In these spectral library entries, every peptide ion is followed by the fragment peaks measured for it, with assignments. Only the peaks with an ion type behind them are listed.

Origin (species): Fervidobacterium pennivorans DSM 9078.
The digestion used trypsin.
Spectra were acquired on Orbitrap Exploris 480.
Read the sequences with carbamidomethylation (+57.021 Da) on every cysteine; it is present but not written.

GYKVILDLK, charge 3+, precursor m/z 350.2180
129.102 [100] (y1-H2O)
130.086 [23] (y1-NH3)
136.075 [30] (Y immonium)
147.113 [49] (y1)
193.097 [31] (a2)
200.176 [2] (KV-CO internal)
201.123 [16] (LD-CO internal)
221.092 [4] (b2)
228.170 [3] (KV internal)
229.118 [8] (LD internal)
242.187 [6] (y2-H2O)
260.197 [50] (y2)
292.164 [3] (YK internal)
331.172 [3] (b3-H2O)
341.255 [2] (KVI internal)
342.202 [5] (ILD internal)
375.226 [23] (y3)
420.262 [4] (a4)
430.245 [13] (b4-H2O)
448.255 [40] (b4)
488.308 [20] (y4)
533.343 [2] (a5)
561.338 [12] (b5)
601.397 [4] (y5)
700.456 [5] (y6)
ID confidence: 0.99

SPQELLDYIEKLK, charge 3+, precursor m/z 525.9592
129.102 [40] (y1-H2O)
130.086 [11] (y1-NH3)
136.076 [100] (Y immonium)
147.113 [16] (y1)
157.097 [31] (a2)
167.081 [4] (b2-H2O)
185.092 [15] (b2)
215.139 [8] (EL-CO internal)
226.119 [14] (PQ internal)
229.118 [6] (LD internal)
240.134 [14] (EK-H2O internal)
242.186 [5] (y2-H2O)
243.135 [5] (EL internal)
251.103 [12] (DY-CO internal)
258.108 [8] (QE internal)
258.145 [10] (EK internal)
260.197 [18] (y2)
279.097 [4] (DY internal)
295.141 [5] (b3-H2O)
313.152 [5] (b3)
315.712 [7] (y5++)
342.201 [4] (LLD internal)
355.160 [14] (PQE internal)
388.293 [15] (y3)
392.180 [4] (LDY internal)
397.245 [9] (y6++)
414.199 [3] (a4)
442.192 [23] (b4)
454.757 [5] (y7++)
468.246 [13] (PQEL internal)
484.311 [5] (IEKL internal)
496.946 [11] (y12+++)
499.324 [14] (y4-H2O)
511.298 [4] (y8++)
517.334 [56] (y4)
537.264 [6] (b5-H2O)
555.274 [24] (b5)
630.417 [37] (y5)
668.358 [4] (b6)
687.386 [5] (y11-H2O++)
687.882 [9] (y11-NH3++)
765.378 [3] (b7-H2O)
783.391 [18] (b7)
793.479 [19] (y6)
890.501 [3] (y7-H2O)
908.506 [30] (y7)
ID confidence: 0.98

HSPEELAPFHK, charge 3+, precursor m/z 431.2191
120.081 [31] (F immonium)
129.102 [43] (y1-H2O)
130.086 [15] (y1-NH3)
147.113 [22] (y1)
157.133 [6] (LA-CO internal)
185.129 [6] (LA internal)
197.104 [4] (a2)
225.098 [53] (b2)
264.650 [29] (y4++)
266.161 [28] (y2-H2O)
284.171 [60] (y2)
285.135 [19] (FH internal)
290.622 [6] (b5++)
300.170 [10] (y5++)
322.151 [4] (b3)
356.144 [22] (PEE internal)
382.187 [27] (PFH internal)
413.230 [4] (y3-H2O)
433.184 [7] (b4-H2O)
443.176 [4] (SPEE internal)
451.194 [38] (b4)
453.224 [6] (APFH internal)
469.230 [5] (PEEL internal)
510.281 [9] (y4-H2O)
528.292 [80] (y4)
552.245 [7] (a5)
562.224 [28] (b5-H2O)
569.283 [6] (y10-NH3++)
580.235 [100] (b5)
599.329 [30] (y5)
665.322 [7] (a6)
675.312 [19] (b6-H2O)
693.317 [37] (b6)
712.414 [8] (y6)
ID confidence: 0.99